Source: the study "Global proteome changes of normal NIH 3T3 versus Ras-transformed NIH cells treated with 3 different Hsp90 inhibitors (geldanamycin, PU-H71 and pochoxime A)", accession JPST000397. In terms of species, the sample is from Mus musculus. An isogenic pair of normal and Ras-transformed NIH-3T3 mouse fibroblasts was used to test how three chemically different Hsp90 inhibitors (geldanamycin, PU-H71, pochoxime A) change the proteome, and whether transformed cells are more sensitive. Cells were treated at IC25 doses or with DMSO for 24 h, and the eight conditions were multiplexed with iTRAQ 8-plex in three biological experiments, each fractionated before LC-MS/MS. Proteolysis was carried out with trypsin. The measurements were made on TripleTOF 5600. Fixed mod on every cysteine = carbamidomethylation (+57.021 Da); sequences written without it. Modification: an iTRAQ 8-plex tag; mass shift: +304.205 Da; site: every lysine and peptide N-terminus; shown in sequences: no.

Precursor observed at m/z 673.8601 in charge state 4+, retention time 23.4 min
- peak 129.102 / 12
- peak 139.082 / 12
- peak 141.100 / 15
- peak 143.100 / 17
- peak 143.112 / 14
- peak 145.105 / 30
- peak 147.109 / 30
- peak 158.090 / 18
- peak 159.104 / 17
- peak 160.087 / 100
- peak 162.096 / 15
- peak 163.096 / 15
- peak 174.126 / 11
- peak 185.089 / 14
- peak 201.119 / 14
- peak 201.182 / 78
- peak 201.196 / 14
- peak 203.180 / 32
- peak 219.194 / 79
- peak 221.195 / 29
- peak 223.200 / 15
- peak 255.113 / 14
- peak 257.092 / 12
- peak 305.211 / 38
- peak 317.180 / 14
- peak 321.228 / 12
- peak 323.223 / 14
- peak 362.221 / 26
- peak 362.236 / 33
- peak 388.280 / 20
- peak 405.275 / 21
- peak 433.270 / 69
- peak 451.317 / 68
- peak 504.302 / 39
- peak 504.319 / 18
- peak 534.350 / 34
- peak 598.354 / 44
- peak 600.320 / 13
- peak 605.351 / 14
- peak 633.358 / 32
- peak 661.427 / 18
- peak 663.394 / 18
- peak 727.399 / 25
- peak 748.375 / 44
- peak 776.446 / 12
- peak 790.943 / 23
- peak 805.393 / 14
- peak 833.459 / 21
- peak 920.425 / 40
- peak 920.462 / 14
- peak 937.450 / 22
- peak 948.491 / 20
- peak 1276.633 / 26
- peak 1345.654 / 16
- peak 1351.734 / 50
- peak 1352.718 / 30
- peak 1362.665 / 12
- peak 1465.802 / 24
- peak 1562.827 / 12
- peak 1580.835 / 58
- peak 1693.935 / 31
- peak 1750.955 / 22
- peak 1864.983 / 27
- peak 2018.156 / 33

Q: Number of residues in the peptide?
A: The peptide is 17 residues long.

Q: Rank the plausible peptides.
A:
  GAAEDGDKLDIGNTEM(ox)K (prob. 99%)

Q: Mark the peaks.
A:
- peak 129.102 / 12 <n/a>
- peak 139.082 / 12 <n/a>
- peak 141.100 / 15 <n/a>
- peak 143.100 / 17 <n/a>
- peak 143.112 / 14 <n/a>
- peak 145.105 / 30 <n/a>
- peak 147.109 / 30 <n/a>
- peak 158.090 / 18 <n/a>
- peak 159.104 / 17 <n/a>
- peak 160.087 / 100 <n/a>
- peak 162.096 / 15 <n/a>
- peak 163.096 / 15 <n/a>
- peak 174.126 / 11 <n/a>
- peak 185.089 / 14 <n/a>
- peak 201.119 / 14 <n/a>
- peak 201.182 / 78 <n/a>
- peak 201.196 / 14 <n/a>
- peak 203.180 / 32 <n/a>
- peak 219.194 / 79 <n/a>
- peak 221.195 / 29 <n/a>
- peak 223.200 / 15 <n/a>
- peak 255.113 / 14 <n/a>
- peak 257.092 / 12 <n/a>
- peak 305.211 / 38 <tag ion>
- peak 317.180 / 14 <n/a>
- peak 321.228 / 12 <n/a>
- peak 323.223 / 14 <n/a>
- peak 362.221 / 26 <n/a>
- peak 362.236 / 33 <b1>
- peak 388.280 / 20 <n/a>
- peak 405.275 / 21 <a2>
- peak 433.270 / 69 <b2>
- peak 451.317 / 68 <y1>
- peak 504.302 / 39 <b3>
- peak 504.319 / 18 <n/a>
- peak 534.350 / 34 <n/a>
- peak 598.354 / 44 <y2>
- peak 600.320 / 13 <n/a>
- peak 605.351 / 14 <a4>
- peak 633.358 / 32 <b4>
- peak 661.427 / 18 <n/a>
- peak 663.394 / 18 <y3-64>
- peak 727.399 / 25 <y3>
- peak 748.375 / 44 <b5>
- peak 776.446 / 12 <internal DKLD>
- peak 790.943 / 23 <n/a>
- peak 805.393 / 14 <b6>
- peak 833.459 / 21 <n/a>
- peak 920.425 / 40 <b7>
- peak 920.462 / 14 <n/a>
- peak 937.450 / 22 <n/a>
- peak 948.491 / 20 <n/a>
- peak 1276.633 / 26 <n/a>
- peak 1345.654 / 16 <n/a>
- peak 1351.734 / 50 <n/a>
- peak 1352.718 / 30 <b8>
- peak 1362.665 / 12 <n/a>
- peak 1465.802 / 24 <b9>
- peak 1562.827 / 12 <b10-18>
- peak 1580.835 / 58 <b10>
- peak 1693.935 / 31 <b11>
- peak 1750.955 / 22 <b12>
- peak 1864.983 / 27 <b13>
- peak 2018.156 / 33 <n/a>